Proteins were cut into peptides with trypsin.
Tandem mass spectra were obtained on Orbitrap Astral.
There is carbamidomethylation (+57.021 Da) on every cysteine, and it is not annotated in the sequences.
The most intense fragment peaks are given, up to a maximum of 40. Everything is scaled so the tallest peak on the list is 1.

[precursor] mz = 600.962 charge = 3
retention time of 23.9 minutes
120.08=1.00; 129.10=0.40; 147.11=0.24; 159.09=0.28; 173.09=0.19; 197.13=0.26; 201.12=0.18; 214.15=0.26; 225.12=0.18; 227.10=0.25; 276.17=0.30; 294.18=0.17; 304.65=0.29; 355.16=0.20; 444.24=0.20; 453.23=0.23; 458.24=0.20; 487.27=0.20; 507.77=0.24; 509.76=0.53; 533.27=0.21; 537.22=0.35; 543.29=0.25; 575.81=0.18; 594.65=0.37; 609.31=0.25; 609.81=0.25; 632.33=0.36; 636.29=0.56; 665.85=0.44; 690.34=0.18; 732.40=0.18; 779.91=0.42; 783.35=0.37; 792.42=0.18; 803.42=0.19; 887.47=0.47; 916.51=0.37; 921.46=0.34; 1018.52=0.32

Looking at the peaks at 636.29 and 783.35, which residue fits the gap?
A residue mass of 147.07, that of phenylalanine (F), matches the observed gap of 147.06.

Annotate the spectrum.
imm. F at 120.08 | y1-18 at 129.10 | y1 at 147.11 | y2 at 294.18 | PEQ internal at 355.16 | y8^2 at 509.76 | b4 at 537.22 | b5 at 636.29 | y11^2 at 690.34 | b6 at 783.35 | y6 at 792.42 | y7 at 921.46 | y8 at 1018.52

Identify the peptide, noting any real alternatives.
FHHDVFPEQQELFK, probability 99%

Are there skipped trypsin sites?
None were missed.